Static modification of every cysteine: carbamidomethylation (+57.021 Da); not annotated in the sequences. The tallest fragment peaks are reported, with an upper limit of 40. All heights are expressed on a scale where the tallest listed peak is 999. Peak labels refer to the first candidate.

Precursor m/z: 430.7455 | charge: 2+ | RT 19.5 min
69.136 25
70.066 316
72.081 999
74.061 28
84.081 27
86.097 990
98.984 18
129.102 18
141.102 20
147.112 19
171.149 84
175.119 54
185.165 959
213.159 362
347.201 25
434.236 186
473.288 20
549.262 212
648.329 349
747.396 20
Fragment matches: {"y1 +R": 175.119, "y3 +AT": 347.201, "y4 +S": 434.236, "y5 +N(+0.98)": 549.262, "y6 +V": 648.329, "y7 +V": 747.396, "b2 +LV": 213.159, "a2": 185.165, "imm V": 72.081, "imm T": 74.061, "imm L/I": 86.097}
Top hit: LVVN(+0.98)SATR (confidence 99%)
Monoisotopic mass: 859.4763 Da
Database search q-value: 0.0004
Protein match: Aminomethyltransferase (gcvT, Q8XD32)
Position in protein: 111-118

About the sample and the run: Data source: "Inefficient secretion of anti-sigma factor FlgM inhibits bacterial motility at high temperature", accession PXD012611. The sample was taken from Escherichia coli. The study compares the proteome and transcriptome of Escherichia coli grown at 37°C and at febrile 42°C to explain why motility drops at high temperature. Proteomes were measured by data-independent acquisition, with a project-specific spectral library built from a pooled peptide sample split into high-pH fractions. Sample conditions: run type: fraction series; material: cells; pool: peptides of all growth temperatures (37°C and 42°C); extract: high pH reversed-phase peptide fraction. Proteins were subjected to digestion with trypsin. Spectra were acquired on Q Exactive.